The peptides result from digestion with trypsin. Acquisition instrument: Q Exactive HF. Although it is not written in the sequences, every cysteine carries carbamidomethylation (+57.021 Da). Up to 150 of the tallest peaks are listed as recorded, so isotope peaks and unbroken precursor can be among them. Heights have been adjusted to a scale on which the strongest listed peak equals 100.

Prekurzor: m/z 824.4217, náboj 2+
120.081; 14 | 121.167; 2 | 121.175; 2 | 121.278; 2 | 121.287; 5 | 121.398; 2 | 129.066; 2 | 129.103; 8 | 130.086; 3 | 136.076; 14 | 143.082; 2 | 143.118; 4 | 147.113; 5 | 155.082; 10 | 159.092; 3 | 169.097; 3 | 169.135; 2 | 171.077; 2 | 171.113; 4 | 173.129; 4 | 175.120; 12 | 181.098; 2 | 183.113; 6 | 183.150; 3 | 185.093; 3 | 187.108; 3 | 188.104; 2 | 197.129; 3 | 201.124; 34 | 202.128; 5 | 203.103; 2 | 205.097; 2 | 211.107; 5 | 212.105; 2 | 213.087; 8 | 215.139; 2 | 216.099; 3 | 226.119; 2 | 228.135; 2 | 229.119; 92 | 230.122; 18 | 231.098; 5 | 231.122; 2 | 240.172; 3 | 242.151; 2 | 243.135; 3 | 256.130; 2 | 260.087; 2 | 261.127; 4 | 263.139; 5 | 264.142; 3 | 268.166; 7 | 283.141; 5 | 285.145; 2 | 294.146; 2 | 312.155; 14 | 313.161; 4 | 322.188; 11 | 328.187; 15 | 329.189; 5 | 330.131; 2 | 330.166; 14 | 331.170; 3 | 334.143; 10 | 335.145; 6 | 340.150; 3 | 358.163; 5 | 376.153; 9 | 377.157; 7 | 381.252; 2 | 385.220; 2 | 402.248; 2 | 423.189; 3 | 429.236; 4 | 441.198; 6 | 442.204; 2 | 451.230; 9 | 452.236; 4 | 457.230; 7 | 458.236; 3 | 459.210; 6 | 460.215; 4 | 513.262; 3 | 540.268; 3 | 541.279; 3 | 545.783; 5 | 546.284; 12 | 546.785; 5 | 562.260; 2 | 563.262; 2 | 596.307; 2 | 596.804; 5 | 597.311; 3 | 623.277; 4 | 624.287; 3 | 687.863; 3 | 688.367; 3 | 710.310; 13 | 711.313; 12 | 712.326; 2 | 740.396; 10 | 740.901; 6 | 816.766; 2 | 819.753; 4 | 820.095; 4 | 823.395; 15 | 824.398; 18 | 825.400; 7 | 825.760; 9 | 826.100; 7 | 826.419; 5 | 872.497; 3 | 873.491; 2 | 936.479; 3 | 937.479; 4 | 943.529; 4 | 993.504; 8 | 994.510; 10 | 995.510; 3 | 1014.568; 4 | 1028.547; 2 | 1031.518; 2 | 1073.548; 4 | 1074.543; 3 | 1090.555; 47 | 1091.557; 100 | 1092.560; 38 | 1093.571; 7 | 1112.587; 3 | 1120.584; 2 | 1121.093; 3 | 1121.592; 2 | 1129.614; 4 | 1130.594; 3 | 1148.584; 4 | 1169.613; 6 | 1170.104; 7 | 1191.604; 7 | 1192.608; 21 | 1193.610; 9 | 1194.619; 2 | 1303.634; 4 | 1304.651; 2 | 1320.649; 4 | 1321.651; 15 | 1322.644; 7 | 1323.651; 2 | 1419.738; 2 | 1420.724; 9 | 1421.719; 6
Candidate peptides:
1. VEVETPGILSGDEFR: 0.99
Modified residues: none; Calculated mass: 1646.8152 Da; Matched intensity: 41%; Backbone bonds with an ion: 11 of 14; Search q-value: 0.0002; Measured neutral mass: 1646.829 Da
Marked peaks: 229.119 = b2, 1090.555 = y10, 201.124 = a2, 230.122 = b2 M+1, 328.187 = b3, 120.081 = F immonium, 330.166 = internal VET, 312.155 = internal VET-H2O, 710.310 = y6, 175.120 = y1, 711.313 = y6 M+1, 322.188 = y2, 994.510 = y9 M+1, 451.230 = y3, 993.504 = y9, 1191.604 = y11, 268.166 = internal PGI, 457.230 = b4, 459.210 = internal EVET, 358.163 = internal EVE, 545.783 = y10++, 202.128 = a2 M+1, 211.107 = b2-H2O, 329.189 = b3 M+1, 452.236 = y3 M+1, 313.161 = internal VET-H2O M+1, 623.277 = y5, 1303.634 = y12-NH3, 429.236 = a4, 1320.649 = y12, 460.215 = internal EVET M+1, 936.479 = y8, 458.236 = b4 M+1, 540.268 = b5-H2O, 995.510 = y9 M+2, 340.150 = internal EVE-H2O, 331.170 = internal VET M+1, 596.307 = y11++, 381.252 = internal PGIL, 256.130 = internal TPG, 260.087 = internal SGD